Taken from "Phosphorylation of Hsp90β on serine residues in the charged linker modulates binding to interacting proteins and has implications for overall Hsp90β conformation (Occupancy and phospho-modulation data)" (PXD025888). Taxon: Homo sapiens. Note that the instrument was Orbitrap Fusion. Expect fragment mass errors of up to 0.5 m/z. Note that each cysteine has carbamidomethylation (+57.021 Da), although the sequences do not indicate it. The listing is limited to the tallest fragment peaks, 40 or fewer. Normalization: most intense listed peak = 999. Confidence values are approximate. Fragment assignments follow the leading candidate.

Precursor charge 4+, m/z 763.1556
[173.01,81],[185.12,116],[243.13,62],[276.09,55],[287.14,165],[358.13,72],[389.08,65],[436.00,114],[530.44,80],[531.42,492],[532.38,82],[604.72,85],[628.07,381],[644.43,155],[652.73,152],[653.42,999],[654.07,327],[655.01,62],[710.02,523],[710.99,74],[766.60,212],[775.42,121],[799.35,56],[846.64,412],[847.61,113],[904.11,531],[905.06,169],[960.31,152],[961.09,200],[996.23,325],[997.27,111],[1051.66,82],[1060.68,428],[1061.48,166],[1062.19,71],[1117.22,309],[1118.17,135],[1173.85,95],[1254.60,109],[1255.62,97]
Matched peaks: 185.12 is y1 +R[Label:13C(6)15N(4)]; 531.42 is y4 +K[Label:13C(6)15N(2)]PL; 653.42 is y11^2+; 710.02 is y12^2+ +L; 766.60 is y13^2+ +I; 846.64 is y14^2+ +C; 904.11 is y15^2+ +D; 996.23 is y17^2+ +AL; 1060.68 is y18^2+ +E; 1117.22 is y19^2+ +L; 1173.85 is y20^2+ +L; 173.01 is b2 +DG; 287.14 is b3 +N; 358.13 is b4 +A; 530.44 is b11^2+; 1051.66 is y18-H2O^2+; 799.35 is b9-H2O; 960.31 is y26^3+ or y16^2+; 532.38 is y4 M+1
Possible identities:
1) DGNASGTTLLEALDCILPPTR[Label:13C(6)15N(4)]PTDK[Label:13C(6)15N(2)]PLR[Label:13C(6)15N(4)] (confidence 99%)
Molecular formula: C111[13C]18H217N27[15N]10O44S; Calculated mass: 3048.5908 Da; Explained intensity: 65%; Observed mass: 3048.593 Da